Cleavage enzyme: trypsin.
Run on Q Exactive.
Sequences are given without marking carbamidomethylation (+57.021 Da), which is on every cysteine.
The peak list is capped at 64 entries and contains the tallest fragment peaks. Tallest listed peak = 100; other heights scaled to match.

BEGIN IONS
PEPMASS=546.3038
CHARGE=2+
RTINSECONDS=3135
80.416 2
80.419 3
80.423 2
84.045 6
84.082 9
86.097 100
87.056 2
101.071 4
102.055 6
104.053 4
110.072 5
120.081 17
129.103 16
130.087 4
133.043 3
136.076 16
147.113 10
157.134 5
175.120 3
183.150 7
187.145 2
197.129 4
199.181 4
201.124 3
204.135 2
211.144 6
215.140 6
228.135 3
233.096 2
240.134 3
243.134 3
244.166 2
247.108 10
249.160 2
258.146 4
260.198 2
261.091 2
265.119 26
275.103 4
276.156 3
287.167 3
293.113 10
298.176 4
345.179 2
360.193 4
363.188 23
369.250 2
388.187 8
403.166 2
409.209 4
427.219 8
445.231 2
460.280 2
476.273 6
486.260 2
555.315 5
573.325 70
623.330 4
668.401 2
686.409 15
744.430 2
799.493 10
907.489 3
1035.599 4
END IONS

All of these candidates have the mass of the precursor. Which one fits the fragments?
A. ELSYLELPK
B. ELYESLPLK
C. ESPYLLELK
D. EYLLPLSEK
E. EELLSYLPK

Option D. Count the b and y ions that match: 3 for A, 4 for B, 2 for C, 9 for D and 2 for E.

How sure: almost certain
Peaks accounted for: imm(L/I) = 86.097, y5 = 573.325, a2 = 265.119, y3 = 363.188, imm(Y) = 136.076, y1-H2O = 129.103, y6 = 686.409, b2 = 293.113, y1 = 147.113, y7 = 799.493, imm(K-NH3) = 84.082, internal-PLSE = 427.219, b3-H2O = 388.187, internal-LP-CO = 183.150, internal-LP = 211.144, a1 = 102.055, y4 = 476.273, imm(E-H2O) = 84.045, y5-H2O = 555.315, y2-H2O = 258.146, y1-NH3 = 130.087, b2-H2O = 275.103, internal-PLS = 298.176, y2 = 276.156, internal-LS = 201.124, y5^2+ = 287.167, y3-H2O = 345.179, y6-H2O = 668.401